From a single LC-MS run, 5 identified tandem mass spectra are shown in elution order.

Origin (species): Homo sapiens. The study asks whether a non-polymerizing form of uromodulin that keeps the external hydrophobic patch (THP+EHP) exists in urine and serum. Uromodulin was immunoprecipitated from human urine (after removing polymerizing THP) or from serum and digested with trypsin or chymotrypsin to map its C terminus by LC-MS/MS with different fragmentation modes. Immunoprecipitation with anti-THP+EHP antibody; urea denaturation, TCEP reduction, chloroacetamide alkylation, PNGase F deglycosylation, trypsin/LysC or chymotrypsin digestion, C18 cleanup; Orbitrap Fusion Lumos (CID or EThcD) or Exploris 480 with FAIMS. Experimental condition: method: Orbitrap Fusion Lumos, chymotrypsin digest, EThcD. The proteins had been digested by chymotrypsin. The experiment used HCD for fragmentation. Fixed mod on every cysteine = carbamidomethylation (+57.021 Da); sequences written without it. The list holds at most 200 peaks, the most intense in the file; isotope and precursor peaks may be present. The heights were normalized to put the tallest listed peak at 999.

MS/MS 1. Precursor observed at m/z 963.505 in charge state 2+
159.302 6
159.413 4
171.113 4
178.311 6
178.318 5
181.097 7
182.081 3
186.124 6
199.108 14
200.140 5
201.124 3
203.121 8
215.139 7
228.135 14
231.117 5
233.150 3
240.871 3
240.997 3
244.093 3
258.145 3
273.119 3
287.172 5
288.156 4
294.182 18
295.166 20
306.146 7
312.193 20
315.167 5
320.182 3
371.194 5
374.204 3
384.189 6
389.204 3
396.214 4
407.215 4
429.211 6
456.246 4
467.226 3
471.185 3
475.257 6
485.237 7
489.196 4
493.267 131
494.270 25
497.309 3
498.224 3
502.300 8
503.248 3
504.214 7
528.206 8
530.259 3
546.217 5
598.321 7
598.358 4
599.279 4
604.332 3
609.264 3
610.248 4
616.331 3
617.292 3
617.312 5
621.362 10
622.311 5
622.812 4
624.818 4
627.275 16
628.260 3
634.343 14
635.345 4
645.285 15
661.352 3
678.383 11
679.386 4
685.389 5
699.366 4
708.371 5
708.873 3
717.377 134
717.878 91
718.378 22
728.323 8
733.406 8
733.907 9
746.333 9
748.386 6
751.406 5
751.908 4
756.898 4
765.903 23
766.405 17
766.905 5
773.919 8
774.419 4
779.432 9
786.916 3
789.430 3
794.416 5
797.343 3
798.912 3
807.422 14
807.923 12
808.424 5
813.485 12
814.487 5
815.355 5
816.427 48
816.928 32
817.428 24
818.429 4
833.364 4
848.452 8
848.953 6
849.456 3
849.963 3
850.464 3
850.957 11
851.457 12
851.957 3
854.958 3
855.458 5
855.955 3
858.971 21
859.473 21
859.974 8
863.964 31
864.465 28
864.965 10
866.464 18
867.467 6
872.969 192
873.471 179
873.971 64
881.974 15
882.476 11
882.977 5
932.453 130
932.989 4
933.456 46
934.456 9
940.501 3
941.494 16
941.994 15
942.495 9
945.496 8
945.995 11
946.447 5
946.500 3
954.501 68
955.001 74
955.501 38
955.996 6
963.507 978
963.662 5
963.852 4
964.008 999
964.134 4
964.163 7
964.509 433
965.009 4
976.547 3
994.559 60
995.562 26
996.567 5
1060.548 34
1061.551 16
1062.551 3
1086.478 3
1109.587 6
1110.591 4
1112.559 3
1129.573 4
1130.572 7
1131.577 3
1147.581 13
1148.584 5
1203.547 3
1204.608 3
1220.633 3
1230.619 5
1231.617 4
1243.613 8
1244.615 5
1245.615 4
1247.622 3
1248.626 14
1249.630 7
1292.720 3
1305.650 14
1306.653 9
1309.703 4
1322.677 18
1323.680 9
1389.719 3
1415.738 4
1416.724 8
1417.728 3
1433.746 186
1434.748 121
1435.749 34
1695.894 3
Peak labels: 182.081 (y1), 295.166 (y2), 396.214 (y3), 493.267 (y4), 621.362 (y5), 678.383 (y6), 779.432 (y7), 866.464 (y8), 994.559 (y9), 1109.587 (y10), 1309.703 (y12), 733.406 (y13^2), 1695.894 (y15), 848.452 (y15^2), 231.117 (b2), 617.312 (b5), 932.453 (b8), 1060.548 (b9), 1147.581 (b10), 1248.626 (b11), 624.818 (b11^2), 1305.650 (b12), 1433.746 (b13), 717.377 (b13^2), 765.903 (b14^2), 816.427 (b15^2), 872.969 (b16^2), 475.257 (y4-H2O), 604.332 (y5-NH3), 661.352 (y6-NH3), 976.547 (y9-H2O), 1129.573 (b10-H2O), 1230.619 (b11-H2O), 1415.738 (b13-H2O), 1416.724 (b13-NH3), 708.371 (b13-H2O^2), 756.898 (b14-H2O^2), 807.422 (b15-H2O^2), 863.964 (b16-H2O^2), 203.121 (a2), 1220.633 (a11), 954.501 (precursor-H2O^2), 963.507 (precursor^2), 171.113 (int PT-CO), 181.097 (int PT-H2O), 186.124 (int GK), 199.108 (int PT), 201.124 (int VT), 215.139 (int TL), 287.172 (int TGK), 294.182 (int PTL-H2O), 312.193 (int PTL), 374.204 (int KSTG), 494.270 (y4 isotope), 679.386 (y6 isotope), 708.873 (b13-H2O^2 isotope), 717.878 (b13^2 isotope), 718.378 (b13^2 2nd isotope), 733.907 (y13^2 isotope), 766.405 (b14^2 isotope), 766.905 (b14^2 2nd isotope), 807.923 (b15-H2O^2 isotope), 808.424 (b15-H2O^2 2nd isotope), 816.928 (b15^2 isotope), 817.428 (b15^2 2nd isotope), 848.953 (y15^2 isotope), 849.456 (y15^2 2nd isotope), 849.963 (y15^2 3rd isotope), 864.465 (b16-H2O^2 isotope), 864.965 (b16-H2O^2 2nd isotope), 867.467 (y8 isotope), 873.471 (b16^2 isotope), 873.971 (b16^2 2nd isotope), 933.456 (b8 isotope), 934.456 (b8 2nd isotope), 955.001 (precursor-H2O^2 isotope), 955.501 (precursor-H2O^2 2nd isotope), 955.996 (precursor-H2O^2 3rd isotope), 964.008 (precursor^2 isotope), 964.509 (precursor^2 2nd isotope), 965.009 (precursor^2 3rd isotope), 995.562 (y9 isotope), 996.567 (y9 2nd isotope), 1061.551 (b9 isotope), 1062.551 (b9 2nd isotope), 1110.591 (y10 isotope), 1148.584 (b10 isotope), 1231.617 (b11-H2O isotope), 1249.630 (b11 isotope), 1306.653 (b12 isotope), 1417.728 (b13-NH3 isotope), 1434.748 (b13 isotope), 1435.749 (b13 2nd isotope)
Putative peptide: MVTERTVDKSTGKPTLY, 0.99

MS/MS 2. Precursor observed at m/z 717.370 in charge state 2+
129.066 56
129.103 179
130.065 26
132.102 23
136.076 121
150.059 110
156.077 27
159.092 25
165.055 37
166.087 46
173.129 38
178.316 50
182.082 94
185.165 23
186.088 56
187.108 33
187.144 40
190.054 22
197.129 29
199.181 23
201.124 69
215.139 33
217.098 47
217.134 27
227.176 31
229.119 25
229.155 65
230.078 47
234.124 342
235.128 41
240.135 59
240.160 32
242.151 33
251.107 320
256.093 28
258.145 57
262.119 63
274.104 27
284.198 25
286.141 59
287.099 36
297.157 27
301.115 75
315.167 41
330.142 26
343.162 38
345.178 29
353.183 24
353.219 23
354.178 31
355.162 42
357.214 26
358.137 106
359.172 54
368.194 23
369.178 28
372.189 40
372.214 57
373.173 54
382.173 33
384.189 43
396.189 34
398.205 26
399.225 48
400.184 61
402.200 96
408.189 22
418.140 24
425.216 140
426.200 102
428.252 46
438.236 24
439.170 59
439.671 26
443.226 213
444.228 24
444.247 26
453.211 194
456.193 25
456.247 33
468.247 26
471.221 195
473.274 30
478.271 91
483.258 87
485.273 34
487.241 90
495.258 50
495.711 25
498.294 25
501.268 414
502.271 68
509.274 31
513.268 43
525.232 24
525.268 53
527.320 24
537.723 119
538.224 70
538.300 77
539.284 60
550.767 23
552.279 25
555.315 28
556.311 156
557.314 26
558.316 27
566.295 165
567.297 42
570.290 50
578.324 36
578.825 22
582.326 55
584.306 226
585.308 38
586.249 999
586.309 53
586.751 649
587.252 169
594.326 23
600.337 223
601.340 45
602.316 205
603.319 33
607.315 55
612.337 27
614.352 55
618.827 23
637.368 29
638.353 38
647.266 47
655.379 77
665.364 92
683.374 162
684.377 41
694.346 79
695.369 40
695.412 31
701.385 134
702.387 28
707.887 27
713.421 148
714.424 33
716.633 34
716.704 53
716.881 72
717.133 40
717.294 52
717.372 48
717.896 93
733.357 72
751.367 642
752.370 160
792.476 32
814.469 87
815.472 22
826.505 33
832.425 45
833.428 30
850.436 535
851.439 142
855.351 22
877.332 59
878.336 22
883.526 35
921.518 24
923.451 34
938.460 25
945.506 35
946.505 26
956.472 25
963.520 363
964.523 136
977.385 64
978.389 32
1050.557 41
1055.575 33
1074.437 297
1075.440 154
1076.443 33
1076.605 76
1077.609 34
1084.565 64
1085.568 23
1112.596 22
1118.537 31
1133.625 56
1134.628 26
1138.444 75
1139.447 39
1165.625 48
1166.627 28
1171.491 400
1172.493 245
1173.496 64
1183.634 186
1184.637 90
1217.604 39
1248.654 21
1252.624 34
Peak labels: 150.059 (y1), 251.107 (y2), 478.271 (y4), 607.315 (y5), 694.346 (y6), 751.367 (y7), 850.436 (y8), 963.520 (y9), 1076.605 (y10), 1133.625 (y11), 1248.654 (y12), 129.066 (b2), 186.088 (b3), 301.115 (b4), 358.137 (b5), 471.221 (b6), 584.306 (b7), 683.374 (b8), 956.472 (b11), 1084.565 (b12), 1183.634 (b13), 733.357 (y7-H2O), 832.425 (y8-H2O), 945.506 (y9-H2O), 558.316 (y11-H2O^2), 453.211 (b6-H2O), 566.295 (b7-H2O), 665.364 (b8-H2O), 938.460 (b11-H2O), 1165.625 (b13-H2O), 330.142 (a5), 443.226 (a6), 556.311 (a7), 655.379 (a8), 717.372 (precursor^2), 230.078 (int GGD), 256.093 (int GSE-H2O), 274.104 (int GSE), 284.198 (int GLL), 286.141 (int DGL), 287.099 (int GGDG), 343.162 (int GDGL), 345.178 (int SEK), 357.214 (int EKV), 373.173 (int VGSE), 399.225 (int DGLL), 402.200 (int GSEK), 444.247 (int SEKV), 444.228 (a6 isotope), 557.314 (a7 isotope), 567.297 (b7-H2O isotope), 585.308 (b7 isotope), 684.377 (b8 isotope), 752.370 (y7 isotope), 833.428 (y8-H2O isotope), 851.439 (y8 isotope), 946.505 (y9-H2O isotope), 964.523 (y9 isotope), 1077.609 (y10 isotope), 1085.568 (b12 isotope), 1134.628 (y11 isotope), 1166.627 (b13-H2O isotope), 1184.637 (b13 isotope)
Putative peptide: AGGDGLLVGSEKVTM, 0.99

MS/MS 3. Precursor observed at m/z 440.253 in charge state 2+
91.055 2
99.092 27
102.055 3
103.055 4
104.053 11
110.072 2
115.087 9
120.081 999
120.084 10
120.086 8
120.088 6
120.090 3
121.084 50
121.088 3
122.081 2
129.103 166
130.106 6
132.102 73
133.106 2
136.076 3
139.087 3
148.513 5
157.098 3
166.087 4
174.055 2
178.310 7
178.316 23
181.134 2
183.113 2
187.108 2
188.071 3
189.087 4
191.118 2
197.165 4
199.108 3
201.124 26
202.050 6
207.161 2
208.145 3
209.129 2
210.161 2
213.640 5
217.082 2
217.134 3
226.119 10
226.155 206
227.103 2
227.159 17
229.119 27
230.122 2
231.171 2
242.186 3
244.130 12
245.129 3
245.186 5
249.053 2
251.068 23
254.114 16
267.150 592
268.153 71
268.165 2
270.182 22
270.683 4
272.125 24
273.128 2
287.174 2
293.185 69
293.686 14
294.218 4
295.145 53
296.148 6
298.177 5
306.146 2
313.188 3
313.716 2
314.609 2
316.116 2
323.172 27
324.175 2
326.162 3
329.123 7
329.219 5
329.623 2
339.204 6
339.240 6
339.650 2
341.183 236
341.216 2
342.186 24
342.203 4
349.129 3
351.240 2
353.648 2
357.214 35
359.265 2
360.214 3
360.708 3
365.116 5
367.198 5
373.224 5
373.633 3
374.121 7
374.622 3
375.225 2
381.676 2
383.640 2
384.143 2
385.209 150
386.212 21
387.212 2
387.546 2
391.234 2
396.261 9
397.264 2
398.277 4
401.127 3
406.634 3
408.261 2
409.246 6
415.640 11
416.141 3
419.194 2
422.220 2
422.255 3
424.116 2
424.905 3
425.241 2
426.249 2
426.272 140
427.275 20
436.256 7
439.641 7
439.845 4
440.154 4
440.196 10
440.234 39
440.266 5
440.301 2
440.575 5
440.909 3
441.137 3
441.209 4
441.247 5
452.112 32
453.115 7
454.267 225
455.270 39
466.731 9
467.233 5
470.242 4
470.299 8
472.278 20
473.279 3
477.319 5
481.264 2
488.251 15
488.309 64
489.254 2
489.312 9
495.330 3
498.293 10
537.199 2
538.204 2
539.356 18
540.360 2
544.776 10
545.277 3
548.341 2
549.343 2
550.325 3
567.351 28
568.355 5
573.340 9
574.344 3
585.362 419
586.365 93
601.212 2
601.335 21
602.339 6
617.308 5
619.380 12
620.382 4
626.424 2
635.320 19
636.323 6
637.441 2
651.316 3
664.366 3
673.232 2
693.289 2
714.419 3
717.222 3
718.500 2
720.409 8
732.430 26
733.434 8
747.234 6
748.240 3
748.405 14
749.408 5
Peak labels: 132.102 (y1), 245.186 (y2), 360.214 (y3), 488.309 (y4), 585.362 (y5), 293.185 (y5^2), 732.430 (y6), 295.145 (b2), 635.320 (b5), 748.405 (b6), 342.203 (y3-H2O), 470.299 (y4-H2O), 567.351 (y5-H2O), 714.419 (y6-H2O), 617.308 (b5-H2O), 267.150 (a2), 720.409 (a6), 201.124 (int DI-CO), 217.134 (int FP-CO), 226.155 (int PK), 229.119 (int DI), 244.130 (int KD), 245.129 (int FP), 341.183 (int PKD), 357.214 (int KDI), 373.224 (int FPK), 454.267 (int PKDI), 488.251 (int FPKD), 120.081 (imm(F)), 133.106 (y1 isotope), 227.159 (int PK isotope), 230.122 (int DI isotope), 268.153 (a2 isotope), 293.686 (y5^2 isotope), 296.148 (b2 isotope), 342.186 (int PKD isotope), 455.270 (int PKDI isotope), 489.254 (int FPKD isotope), 489.312 (y4 isotope), 568.355 (y5-H2O isotope), 586.365 (y5 isotope), 636.323 (b5 isotope), 733.434 (y6 isotope), 749.408 (b6 isotope)
Putative peptide: FFPKDIL, 0.99

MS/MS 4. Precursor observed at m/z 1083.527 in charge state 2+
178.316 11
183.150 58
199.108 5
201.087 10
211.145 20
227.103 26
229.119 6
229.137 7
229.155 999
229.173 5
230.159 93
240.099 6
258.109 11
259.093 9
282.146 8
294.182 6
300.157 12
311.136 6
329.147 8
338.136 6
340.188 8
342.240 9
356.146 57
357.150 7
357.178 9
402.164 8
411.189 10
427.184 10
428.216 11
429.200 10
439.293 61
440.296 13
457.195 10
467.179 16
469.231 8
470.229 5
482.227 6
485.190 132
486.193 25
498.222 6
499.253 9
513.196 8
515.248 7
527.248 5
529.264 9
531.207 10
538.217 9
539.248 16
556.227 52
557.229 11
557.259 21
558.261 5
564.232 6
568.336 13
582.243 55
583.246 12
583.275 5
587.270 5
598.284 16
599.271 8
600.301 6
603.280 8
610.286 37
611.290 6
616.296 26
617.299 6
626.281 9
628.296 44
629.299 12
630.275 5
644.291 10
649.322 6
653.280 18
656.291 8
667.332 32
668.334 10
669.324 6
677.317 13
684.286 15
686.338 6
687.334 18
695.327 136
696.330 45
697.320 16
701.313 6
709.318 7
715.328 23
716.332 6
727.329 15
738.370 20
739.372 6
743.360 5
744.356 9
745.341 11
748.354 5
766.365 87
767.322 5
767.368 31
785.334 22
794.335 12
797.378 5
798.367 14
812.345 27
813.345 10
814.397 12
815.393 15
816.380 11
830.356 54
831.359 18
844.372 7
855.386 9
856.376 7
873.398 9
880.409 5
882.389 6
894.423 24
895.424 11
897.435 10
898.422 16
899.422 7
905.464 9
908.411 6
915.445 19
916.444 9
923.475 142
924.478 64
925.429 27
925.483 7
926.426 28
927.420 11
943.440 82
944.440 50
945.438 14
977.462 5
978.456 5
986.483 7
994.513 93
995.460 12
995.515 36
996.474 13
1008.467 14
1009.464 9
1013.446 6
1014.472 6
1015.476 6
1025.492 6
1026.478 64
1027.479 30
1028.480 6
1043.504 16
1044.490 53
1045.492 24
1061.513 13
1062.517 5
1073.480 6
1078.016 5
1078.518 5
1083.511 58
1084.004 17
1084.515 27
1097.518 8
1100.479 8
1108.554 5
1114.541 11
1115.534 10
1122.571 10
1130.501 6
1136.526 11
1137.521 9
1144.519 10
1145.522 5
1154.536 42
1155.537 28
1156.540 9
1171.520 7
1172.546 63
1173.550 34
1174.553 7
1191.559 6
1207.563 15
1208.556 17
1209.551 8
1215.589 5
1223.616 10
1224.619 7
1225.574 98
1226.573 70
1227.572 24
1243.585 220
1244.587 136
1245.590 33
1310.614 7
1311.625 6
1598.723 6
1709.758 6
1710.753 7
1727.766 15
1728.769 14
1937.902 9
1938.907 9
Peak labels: 229.155 (y2), 342.240 (y3), 439.293 (y4), 568.336 (y5), 923.475 (y8), 994.513 (y9), 1122.571 (y10), 1223.616 (y11), 201.087 (b2), 300.157 (b3), 429.200 (b4), 557.259 (b5), 628.296 (b6), 715.328 (b7), 830.356 (b8), 943.440 (b9), 1044.490 (b10), 1172.546 (b11), 1243.585 (b12), 1598.723 (b15), 1727.766 (b16), 1937.902 (b18), 211.145 (y2-H2O), 905.464 (y8-H2O), 282.146 (b3-H2O), 411.189 (b4-H2O), 539.248 (b5-H2O), 610.286 (b6-H2O), 697.320 (b7-H2O), 812.345 (b8-H2O), 925.429 (b9-H2O), 1026.478 (b10-H2O), 1154.536 (b11-H2O), 1225.574 (b12-H2O), 1709.758 (b16-H2O), 1710.753 (b16-NH3), 529.264 (a5), 600.301 (a6), 687.334 (a7), 915.445 (a9), 1215.589 (a12), 199.108 (int PE-CO), 227.103 (int PE), 229.119 (int VE), 240.099 (int EQ-H2O), 258.109 (int EQ), 259.093 (int EE), 311.136 (int EQA-H2O), 329.147 (int EQA), 338.136 (int PEE-H2O), 340.188 (int EPI), 356.146 (int PEE), 357.178 (int VEQ), 402.164 (int QASN[+0.9840]), 427.184 (int APEE), 428.216 (int AVEQ), 469.231 (int EEPI), 485.190 (int PEEE), 582.243 (int PEEEP), 695.327 (int PEEEPI), 230.159 (y2 isotope), 357.150 (int PEE isotope), 440.296 (y4 isotope), 486.193 (int PEEE isotope), 558.261 (b5 isotope), 583.246 (int PEEEP isotope), 611.290 (b6-H2O isotope), 629.299 (b6 isotope), 696.330 (int PEEEPI isotope), 716.332 (b7 isotope), 813.345 (b8-H2O isotope), 831.359 (b8 isotope), 916.444 (a9 isotope), 924.478 (y8 isotope), 925.483 (y8 2nd isotope), 926.426 (b9-H2O isotope), 944.440 (b9 isotope), 945.438 (b9 2nd isotope), 995.515 (y9 isotope), 1027.479 (b10-H2O isotope), 1028.480 (b10-H2O 2nd isotope), 1045.492 (b10 isotope), 1155.537 (b11-H2O isotope), 1156.540 (b11-H2O 2nd isotope), 1173.550 (b11 isotope), 1174.553 (b11 2nd isotope), 1224.619 (y11 isotope), 1226.573 (b12-H2O isotope), 1227.572 (b12-H2O 2nd isotope), 1244.587 (b12 isotope), 1245.590 (b12 2nd isotope), 1728.769 (b16 isotope), 1938.907 (b18 isotope)
Putative peptide: EAVEQASN[+0.9840]LTQAPEEEPIPL, 0.99

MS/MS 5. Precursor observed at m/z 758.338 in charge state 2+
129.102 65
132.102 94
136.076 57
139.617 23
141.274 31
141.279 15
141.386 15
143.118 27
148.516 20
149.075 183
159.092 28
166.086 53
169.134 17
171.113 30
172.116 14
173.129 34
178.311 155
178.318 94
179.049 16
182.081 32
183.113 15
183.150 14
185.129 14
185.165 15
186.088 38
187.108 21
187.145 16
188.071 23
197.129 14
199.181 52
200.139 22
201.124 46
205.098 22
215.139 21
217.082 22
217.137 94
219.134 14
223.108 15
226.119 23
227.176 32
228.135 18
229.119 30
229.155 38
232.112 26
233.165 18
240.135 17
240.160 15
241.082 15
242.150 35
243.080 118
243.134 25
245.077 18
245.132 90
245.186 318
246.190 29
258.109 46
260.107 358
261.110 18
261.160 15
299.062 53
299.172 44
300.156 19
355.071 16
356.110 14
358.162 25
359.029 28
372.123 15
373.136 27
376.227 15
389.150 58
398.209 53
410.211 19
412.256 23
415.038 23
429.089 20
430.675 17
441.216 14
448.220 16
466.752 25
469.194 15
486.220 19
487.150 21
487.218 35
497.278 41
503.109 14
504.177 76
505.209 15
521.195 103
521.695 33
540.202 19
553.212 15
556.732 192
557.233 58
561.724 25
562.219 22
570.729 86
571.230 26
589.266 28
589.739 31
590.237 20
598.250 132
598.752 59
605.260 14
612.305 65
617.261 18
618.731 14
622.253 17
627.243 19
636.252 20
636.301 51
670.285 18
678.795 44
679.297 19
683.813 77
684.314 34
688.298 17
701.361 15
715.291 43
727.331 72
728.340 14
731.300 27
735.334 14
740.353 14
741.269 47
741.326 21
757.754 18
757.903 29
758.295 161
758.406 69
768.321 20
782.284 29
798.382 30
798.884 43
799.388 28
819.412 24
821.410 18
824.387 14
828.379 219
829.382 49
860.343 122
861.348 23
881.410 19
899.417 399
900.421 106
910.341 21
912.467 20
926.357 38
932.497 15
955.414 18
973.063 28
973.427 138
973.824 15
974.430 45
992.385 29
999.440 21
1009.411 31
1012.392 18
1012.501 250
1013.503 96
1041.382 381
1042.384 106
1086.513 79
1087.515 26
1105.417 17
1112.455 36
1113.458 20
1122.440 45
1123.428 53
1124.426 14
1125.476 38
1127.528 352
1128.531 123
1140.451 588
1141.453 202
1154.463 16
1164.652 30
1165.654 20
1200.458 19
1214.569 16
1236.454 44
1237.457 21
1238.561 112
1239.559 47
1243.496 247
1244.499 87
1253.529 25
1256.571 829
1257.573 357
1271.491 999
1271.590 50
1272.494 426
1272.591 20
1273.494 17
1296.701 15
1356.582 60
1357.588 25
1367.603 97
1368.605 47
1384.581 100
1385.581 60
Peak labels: 132.102 (y1), 245.186 (y2), 376.227 (y3), 612.305 (y5), 727.331 (y6), 828.379 (y7), 899.417 (y8), 1012.501 (y9), 1127.528 (y10), 1256.571 (y11), 260.107 (b2), 389.150 (b3), 504.177 (b4), 617.261 (b5), 688.298 (b6), 1041.382 (b9), 1140.451 (b10), 1271.491 (b11), 1384.581 (b12), 227.176 (y2-H2O), 881.410 (y8-H2O), 1238.561 (y11-H2O), 1367.603 (y12-NH3), 243.080 (b2-NH3), 372.123 (b3-NH3), 487.150 (b4-NH3), 670.285 (b6-H2O), 1122.440 (b10-H2O), 1123.428 (b10-NH3), 232.112 (a2), 589.266 (a5), 1112.455 (a10), 1243.496 (a11), 1356.582 (a12), 185.129 (int LA), 201.124 (int DL-CO), 217.082 (int TD), 217.137 (int ML-CO), 229.119 (int DL), 245.077 (int ED), 245.132 (int ML), 258.109 (int QE), 300.156 (int DLA), 358.162 (int EDL), 373.136 (int QED), 486.220 (int QEDL), 246.190 (y2 isotope), 261.110 (b2 isotope), 728.340 (y6 isotope), 829.382 (y7 isotope), 900.421 (y8 isotope), 1013.503 (y9 isotope), 1042.384 (b9 isotope), 1113.458 (a10 isotope), 1124.426 (b10-NH3 isotope), 1128.531 (y10 isotope), 1141.453 (b10 isotope), 1239.559 (y11-H2O isotope), 1244.499 (a11 isotope), 1257.573 (y11 isotope), 1272.494 (b11 isotope), 1273.494 (b11 2nd isotope), 1357.588 (a12 isotope), 1368.605 (y12-NH3 isotope), 1385.581 (b12 isotope)
Putative peptide: MQEDLATDDVMLL, carrying a sodium ion in place of a proton (+21.982 Da) at an undetermined site, 0.90